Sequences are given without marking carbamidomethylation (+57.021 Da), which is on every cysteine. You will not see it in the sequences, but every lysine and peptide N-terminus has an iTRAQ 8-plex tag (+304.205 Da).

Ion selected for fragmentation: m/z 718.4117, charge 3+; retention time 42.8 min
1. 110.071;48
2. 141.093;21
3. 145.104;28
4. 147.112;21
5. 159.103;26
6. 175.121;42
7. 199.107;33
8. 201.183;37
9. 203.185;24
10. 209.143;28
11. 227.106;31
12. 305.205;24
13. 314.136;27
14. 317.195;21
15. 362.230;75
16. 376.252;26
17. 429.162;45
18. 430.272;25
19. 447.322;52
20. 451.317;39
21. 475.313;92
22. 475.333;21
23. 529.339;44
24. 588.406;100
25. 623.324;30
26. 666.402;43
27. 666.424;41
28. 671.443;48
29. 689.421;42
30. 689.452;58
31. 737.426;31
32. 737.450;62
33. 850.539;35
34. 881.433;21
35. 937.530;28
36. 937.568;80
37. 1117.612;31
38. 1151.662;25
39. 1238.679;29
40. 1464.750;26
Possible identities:
* GLLTPESDVSIAHVLAAR, probability 99%
Chemical formula: C88[13C]7H161N26[15N]O29
Calculated monoisotopic mass: 2152.2159 Da
Precursor mass error: -1.2 ppm
Protein: Family with sequence similarity 98, member C (Fam98c, E9PYD1)
Taxon: Mus musculus
Measured neutral mass: 2152.213 Da
What each peak is: 110.07: imm H, 159.10: y3^2, 175.12: y1, 227.11: internal PE, 314.14: internal PES, 317.20: y3, 362.23: b1, 429.16: internal PESD, 430.27: y4, 447.32: a2, 475.31: b2, 529.34: y5, 588.41: b3, 666.40: y6, 671.44: b4-18, 689.45: b4, 737.45: y7, 850.54: y8, 937.57: y9, 1117.61: b8, 1151.66: y11, 1238.68: y12

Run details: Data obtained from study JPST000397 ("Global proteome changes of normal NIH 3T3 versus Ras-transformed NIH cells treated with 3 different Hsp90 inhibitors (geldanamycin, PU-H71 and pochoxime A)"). Source organism: Mus musculus. The sample: material: cultured fibroblast cells; time: 24 h treatment; medium: DMEM with 10% fetal bovine serum; mixed in run: normal NIH-3T3 and Ras-transformed NIH-3T3 cells treated with vehicle (DMSO), geldanamycin, PU-H71 or pochoxime A. Protein digestion was performed with trypsin. Instrument for these spectra: TripleTOF 5600.